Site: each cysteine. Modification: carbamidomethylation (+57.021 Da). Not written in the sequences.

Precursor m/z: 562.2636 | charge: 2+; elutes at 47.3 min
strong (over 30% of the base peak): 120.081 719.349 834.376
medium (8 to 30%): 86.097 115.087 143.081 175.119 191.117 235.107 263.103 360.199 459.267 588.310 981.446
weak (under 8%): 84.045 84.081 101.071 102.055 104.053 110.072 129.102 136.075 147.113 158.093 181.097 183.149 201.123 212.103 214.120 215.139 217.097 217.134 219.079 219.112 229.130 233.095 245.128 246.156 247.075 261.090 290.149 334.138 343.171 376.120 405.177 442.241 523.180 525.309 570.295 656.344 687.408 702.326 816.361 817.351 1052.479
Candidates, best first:
* AAFDMEVNAR | 99%
Elemental formula: C47H74N14O16S
Monoisotopic mass: 1122.5128 Da
Precursor mass error: -0.1 ppm
Intensity explained: 89%
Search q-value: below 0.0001
Protein match: Band 7 domain-containing protein (DPMN_008457, A0A9D4RZP2)
Position in protein: 224-233
Organism: Dreissena polymorpha
Neutral mass: 1122.513 Da
Labelled peaks: 84.045 imm. E-H2O; 102.055 imm. E; 104.053 imm. M; 115.087 a2; 120.081 imm. F; 143.081 b2; 158.093 y1-NH3; 175.119 y1; 191.117 internal-AF-CO; 214.120 internal-VN; 219.079 internal-DM-CO; 219.112 internal-AF; 229.130 y2-NH3; 233.095 internal-ME-CO; 235.107 internal-FD-CO; 246.156 y2; 247.075 internal-DM; 261.090 internal-ME; 263.103 internal-FD; 290.149 b3; 334.138 internal-AFD; 343.171 y3-NH3; 360.199 y3; 376.120 internal-DME; 405.177 b4; 442.241 y4-NH3; 459.267 y4; 570.295 y5-H2O; 588.310 y5; 702.326 y6-NH3; 719.349 y6; 816.361 y7-H2O; 817.351 y7-NH3; 834.376 y7; 981.446 y8; 1052.479 y9

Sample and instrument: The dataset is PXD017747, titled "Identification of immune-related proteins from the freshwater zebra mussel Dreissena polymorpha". The biological source of the sample is Dreissena polymorpha. Enzymatic digestion was performed using trypsin. Data acquired on Q Exactive HF.